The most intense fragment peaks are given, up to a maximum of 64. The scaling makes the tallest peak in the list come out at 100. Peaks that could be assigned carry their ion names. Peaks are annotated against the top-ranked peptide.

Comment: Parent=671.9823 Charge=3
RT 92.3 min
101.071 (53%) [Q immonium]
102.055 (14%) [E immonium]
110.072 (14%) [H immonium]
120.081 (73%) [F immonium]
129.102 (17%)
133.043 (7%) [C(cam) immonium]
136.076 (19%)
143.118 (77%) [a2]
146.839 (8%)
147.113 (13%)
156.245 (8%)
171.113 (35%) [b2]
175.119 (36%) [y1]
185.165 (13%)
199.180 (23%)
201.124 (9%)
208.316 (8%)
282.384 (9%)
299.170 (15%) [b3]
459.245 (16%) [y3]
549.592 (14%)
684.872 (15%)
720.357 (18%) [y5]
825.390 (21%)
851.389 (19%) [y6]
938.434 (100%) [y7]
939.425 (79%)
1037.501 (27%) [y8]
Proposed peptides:
1. GLQFC[+57.0215]EELVSMFNFHR	99%
Mods: carbamidomethylation on C5
Chemical formula: C90H132N24O25S2
Precursor mass error: +0.7 ppm
Intensity explained: 66%
Bond coverage: 8 of 15
Order not fixed by the main ion series: G1-L2, F4-L8, F12-N13, F14-H15

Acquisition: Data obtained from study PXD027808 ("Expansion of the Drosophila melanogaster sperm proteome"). Derived from Drosophila melanogaster. Sperm in LDS buffer with reducing agent, 1D SDS-PAGE, in-gel trypsin digestion; nano C18 EASY-spray column, 120 min acetonitrile gradient; Q Exactive, data-dependent Top 20 MS/MS. Conditions of this sample: strain: w1118; material: sperm from seminal vesicles; time: 7 days old; medium: cornmeal medium. Enzyme: trypsin. The mass spectrometer used for acquisition was Q Exactive.